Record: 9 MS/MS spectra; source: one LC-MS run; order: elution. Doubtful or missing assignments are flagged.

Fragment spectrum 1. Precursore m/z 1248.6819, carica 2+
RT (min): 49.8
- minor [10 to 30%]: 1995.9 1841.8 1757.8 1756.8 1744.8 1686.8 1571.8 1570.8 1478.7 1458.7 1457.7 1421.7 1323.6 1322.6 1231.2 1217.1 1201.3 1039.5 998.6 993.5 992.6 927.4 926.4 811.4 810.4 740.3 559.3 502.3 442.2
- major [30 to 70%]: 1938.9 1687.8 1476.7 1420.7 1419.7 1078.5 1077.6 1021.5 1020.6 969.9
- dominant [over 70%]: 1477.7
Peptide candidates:
  [TMT6plex]-GSQGPPGPIGPP[Oxidation]GLIGEQGIP[Oxidation]GPR (0.35)
  another sequence or form (0.65)
Fragment matches:
442.2  y4
502.3  b3
559.3  b4
740.3  y7
810.4  b7
811.4  b7 isotope
926.4  y9
969.9  y20(2+)
992.6  a9
1020.6  b9
1021.5  b9 isotope
1039.5  y10
1077.6  b10
1078.5  b10 isotope
1322.6  y13
1419.7  y14
1457.7  b14
1458.7  y15-H2O
1476.7  y15
1570.8  b15
1571.8  y16-H2O
1686.8  y17
1756.8  b17

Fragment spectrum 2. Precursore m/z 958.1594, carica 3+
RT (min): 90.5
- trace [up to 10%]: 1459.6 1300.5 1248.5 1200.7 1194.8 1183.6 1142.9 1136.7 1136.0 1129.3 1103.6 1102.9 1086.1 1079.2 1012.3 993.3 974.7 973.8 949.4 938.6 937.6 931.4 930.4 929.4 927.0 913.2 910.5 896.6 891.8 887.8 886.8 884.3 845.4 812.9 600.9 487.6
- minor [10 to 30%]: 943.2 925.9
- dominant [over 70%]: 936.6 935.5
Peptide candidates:
  [TMT6plex]-FQQLVQQVALGTM[Oxidation]AHC[Nethylmaleimide]QNLTDR picked at isotope +1 (0.55)
  another sequence or form (0.45)
Fragment matches:
600.9  b8(2+)
973.8  b6
1200.7  b8

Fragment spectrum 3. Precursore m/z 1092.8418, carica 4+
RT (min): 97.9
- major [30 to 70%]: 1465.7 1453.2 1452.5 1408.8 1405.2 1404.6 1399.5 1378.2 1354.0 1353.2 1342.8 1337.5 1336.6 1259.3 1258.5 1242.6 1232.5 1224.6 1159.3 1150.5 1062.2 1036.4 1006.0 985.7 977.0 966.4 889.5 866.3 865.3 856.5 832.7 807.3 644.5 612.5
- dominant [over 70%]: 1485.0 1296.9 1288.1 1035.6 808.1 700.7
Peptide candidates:
  [TMT6plex]-LHDEEIQ[Deamidated]ELQAQIQEQHVQIDVDVSK[TMT6plex]PDLTAALR (0.55)
  [TMT6plex]-LHDEEIQELQ[Deamidated]AQIQEQHVQIDVDVSK[TMT6plex]PDLTAALR (0.15)
  [TMT6plex]-LHDEEIQELQAQIQEQHVQIDVDVSK[TMT6plex]PDLTAALR picked at isotope +1 (0.10)
  another sequence or form (0.20)
Fragment matches for the leading candidate:
644.5  y6
856.5  y8
889.5  b13(2+)
966.4  b6
1035.6  y17(2+)
1150.5  b17(2+)
1224.6  b8
1232.5  y20(2+)
1242.6  b28(3+)
1342.8  y33(3+)
1353.2  y22(2+)
1378.2  b21(2+)
1452.5  y24(2+)
1465.7  b10

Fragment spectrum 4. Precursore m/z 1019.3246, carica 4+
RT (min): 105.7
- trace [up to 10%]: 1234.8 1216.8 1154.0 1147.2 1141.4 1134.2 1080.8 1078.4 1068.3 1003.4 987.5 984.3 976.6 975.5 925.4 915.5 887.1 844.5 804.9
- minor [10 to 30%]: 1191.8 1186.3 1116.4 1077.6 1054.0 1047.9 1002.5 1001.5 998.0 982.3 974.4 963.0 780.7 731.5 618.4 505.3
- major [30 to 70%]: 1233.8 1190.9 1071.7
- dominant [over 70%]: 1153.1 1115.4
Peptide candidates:
  [TMT6plex]-IVVHMAHALK[TMT6plex]PGEFGLASIC[Nethylmaleimide]N[Deamidated]GGGGASALLIEK[TMT6plex] (0.50)
  [TMT6plex]-IVVHMAHALK[TMT6plex]PGEFGLASIC[Nethylmaleimide]NGGGGASALLIEK[TMT6plex] picked at isotope +1 (0.40)
Fragment matches for the leading candidate:
505.3  y2
618.4  y3
731.5  y4
844.5  y5
887.1  b20(3+)
915.5  y6
925.4  b21(3+)
982.3  b24(3+)
1001.5  b25(3+)
1054.0  b27(3+)
1077.6  b28(3+)
1115.4  b29(3+) or b17(2+)
1153.1  b30(3+)
1190.9  b31(3+)
1233.8  b32(3+)

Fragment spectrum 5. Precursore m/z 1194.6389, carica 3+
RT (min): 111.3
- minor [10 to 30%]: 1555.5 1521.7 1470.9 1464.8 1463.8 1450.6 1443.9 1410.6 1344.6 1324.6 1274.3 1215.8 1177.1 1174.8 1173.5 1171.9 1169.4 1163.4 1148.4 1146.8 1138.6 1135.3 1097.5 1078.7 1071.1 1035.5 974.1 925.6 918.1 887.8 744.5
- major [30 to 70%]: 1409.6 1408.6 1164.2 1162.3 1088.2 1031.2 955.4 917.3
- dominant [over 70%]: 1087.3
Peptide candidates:
  [TMT6plex]-AK[TMT6plex]C[Nethylmaleimide]ELSSSVQTDINLPYLTMDASGPK[TMT6plex] picked at isotope +1 (0.55)
  [TMT6plex]-AK[TMT6plex]C[Nethylmaleimide]ELSSSVQ[Deamidated]TDINLPYLTMDASGPK[TMT6plex] (0.10)
  another sequence or form (0.35)
Fragment matches for the leading candidate:
917.3  b12(2+)
1035.5  y8
1087.3  b15(2+)
1148.4  y9
1174.8  y20-H2O(2+)
1215.8  b6
1324.6  b19(2+)
1408.6  y11
1470.9  b9-H2O
1521.7  y12

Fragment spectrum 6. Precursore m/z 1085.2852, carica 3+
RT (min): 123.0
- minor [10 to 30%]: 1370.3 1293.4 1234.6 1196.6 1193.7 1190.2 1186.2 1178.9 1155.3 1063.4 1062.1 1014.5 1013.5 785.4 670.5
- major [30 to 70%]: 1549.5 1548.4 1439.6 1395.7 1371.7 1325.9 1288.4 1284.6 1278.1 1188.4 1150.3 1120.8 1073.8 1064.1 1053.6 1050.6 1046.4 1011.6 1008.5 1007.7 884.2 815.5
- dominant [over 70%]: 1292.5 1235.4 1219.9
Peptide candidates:
  [TMT6plex]-IK[TMT6plex]DAFERNPELQNLLLDDFFK[TMT6plex] picked at isotope +1 (0.90)
Fragment matches:
670.5  y3
785.4  y4
815.5  b3
1007.7  b13(2+)
1013.5  y6
1046.4  y15(2+)
1064.1  b14(2+)
1120.8  b15(2+)
1219.9  y18(2+)
1234.6  b17(2+)
1292.5  b18(2+)
1439.6  b20(2+)

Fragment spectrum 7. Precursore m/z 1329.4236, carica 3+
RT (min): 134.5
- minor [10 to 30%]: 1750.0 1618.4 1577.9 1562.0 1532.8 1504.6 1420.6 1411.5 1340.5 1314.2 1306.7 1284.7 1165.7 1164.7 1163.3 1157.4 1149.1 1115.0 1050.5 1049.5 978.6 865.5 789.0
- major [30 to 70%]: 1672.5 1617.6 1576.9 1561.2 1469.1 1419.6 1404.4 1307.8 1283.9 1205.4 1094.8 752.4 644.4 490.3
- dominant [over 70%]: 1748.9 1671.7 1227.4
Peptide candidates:
  [TMT6plex]-SIVDYK[TMT6plex]PSLDLLEQQHQLIQEALIFDNK[TMT6plex] picked at isotope +1 (0.90)
Fragment matches:
490.3  y2
644.4  b4
752.4  y4
789.0  b10(2+)
865.5  y5
978.6  y6
1049.5  y7
1050.5  y7 isotope
1094.8  b15(2+)
1115.0  y24(3+)
1163.3  b16(2+)
1164.7  b6
1165.7  b6 isotope
1205.4  y18(2+)
1227.4  b17(2+)
1283.9  b18(2+)
1306.7  y9
1340.5  b19(2+)
1404.4  b20(2+)
1411.5  y22(2+)
1419.6  y10
1420.6  y10 isotope
1469.1  b21(2+)
1504.6  b22(2+)
1532.8  y11
1561.2  b23(2+)
1576.9  b10
1577.9  b10 isotope
1617.6  b24(2+)
1671.7  y24(2+)
1748.9  b26(2+)

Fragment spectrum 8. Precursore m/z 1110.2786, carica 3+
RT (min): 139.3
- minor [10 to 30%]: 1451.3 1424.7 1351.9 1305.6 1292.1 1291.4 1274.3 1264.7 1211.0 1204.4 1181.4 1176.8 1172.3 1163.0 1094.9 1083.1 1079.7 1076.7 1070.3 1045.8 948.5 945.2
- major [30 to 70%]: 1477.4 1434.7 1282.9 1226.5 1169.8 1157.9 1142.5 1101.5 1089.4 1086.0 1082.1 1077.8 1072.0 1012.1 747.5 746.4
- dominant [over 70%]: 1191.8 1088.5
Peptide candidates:
  [TMT6plex]-ETQVAAMEVGGITQHIGAFLVSLPSGEK[TMT6plex] picked at isotope +1 (0.80)
  another sequence or form (0.20)
Fragment matches:
746.4  y5
747.5  y5 isotope
1012.1  b18(2+)
1045.8  y8
1076.7  b19-H2O(2+)
1086.0  b19(2+)
1142.5  b20(2+)
1191.8  b21(2+)
1292.1  b23(2+)
1305.6  y10
1434.7  y26(2+)

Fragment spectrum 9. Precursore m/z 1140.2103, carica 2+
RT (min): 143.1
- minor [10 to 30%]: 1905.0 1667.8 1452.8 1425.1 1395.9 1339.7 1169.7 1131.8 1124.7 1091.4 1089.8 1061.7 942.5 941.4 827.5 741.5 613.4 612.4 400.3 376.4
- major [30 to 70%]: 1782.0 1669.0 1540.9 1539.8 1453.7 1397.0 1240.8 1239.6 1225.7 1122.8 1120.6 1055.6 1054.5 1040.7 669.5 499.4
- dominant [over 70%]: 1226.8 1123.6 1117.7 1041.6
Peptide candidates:
  [TMT6plex]-VAVLGASGGIGQPLS[Formyl]LLLK[TMT6plex] (0.80)
  another sequence or form (0.20)
Fragment matches:
376.4  y1
400.3  b2
499.4  b3
612.4  b4
669.5  b5
827.5  b7
941.4  b9
1040.7  y7
1054.5  b10
1055.6  b10 isotope
1225.7  y9
1239.6  b12
1240.8  b12 isotope
1395.9  y11
1452.8  y12
1539.8  y13
1667.8  y15

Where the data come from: Sample source (organism): Mus musculus. The digestion used trypsin. The spectra come from LTQ Orbitrap Velos, and fragmentation was by CID. Fragments were measured at unit resolution, so match them within 0.5 m/z.